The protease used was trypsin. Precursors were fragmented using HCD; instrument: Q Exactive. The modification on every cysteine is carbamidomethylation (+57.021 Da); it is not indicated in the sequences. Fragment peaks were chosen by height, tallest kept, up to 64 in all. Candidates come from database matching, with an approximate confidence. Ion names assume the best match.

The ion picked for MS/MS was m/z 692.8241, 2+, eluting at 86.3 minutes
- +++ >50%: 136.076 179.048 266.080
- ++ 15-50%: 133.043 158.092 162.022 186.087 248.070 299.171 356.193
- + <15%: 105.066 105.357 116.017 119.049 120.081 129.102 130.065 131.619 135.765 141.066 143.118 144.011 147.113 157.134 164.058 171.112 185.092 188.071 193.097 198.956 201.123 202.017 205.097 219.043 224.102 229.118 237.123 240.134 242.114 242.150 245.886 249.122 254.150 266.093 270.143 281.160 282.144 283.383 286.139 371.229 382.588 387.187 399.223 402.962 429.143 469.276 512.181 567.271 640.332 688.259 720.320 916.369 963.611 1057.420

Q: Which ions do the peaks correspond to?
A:
y(1) +C: 179.05
y(2) +S: 266.08
y(3) +Y: 429.14
y(6) +GTT: 688.26
y(8) +DL: 916.37
b(2) +NA: 186.09
b(3) +I: 299.17
b(4) +G: 356.19
b(5) +I: 469.28
y(2)-H2O: 248.07
y(4)-H2O: 512.18
b(3)-H2O: 281.16
b(3)-NH3: 282.14
b(6)-NH3: 567.27
a(2): 158.09
internal IG-CO: 143.12
internal IG: 171.11
internal ID-CO: 201.12
internal ID: 229.12
internal AIG: 242.15
internal GID: 286.14
internal DLGT: 387.19
internal IGID: 399.22
immonium C(cam): 133.04
immonium Y: 136.08

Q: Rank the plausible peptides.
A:
1. NAIGIDLGTTYSC | high, 99%

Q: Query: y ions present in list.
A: y1, y2, y3, y6 and y8.

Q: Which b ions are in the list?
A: b2, b3, b4 and b5.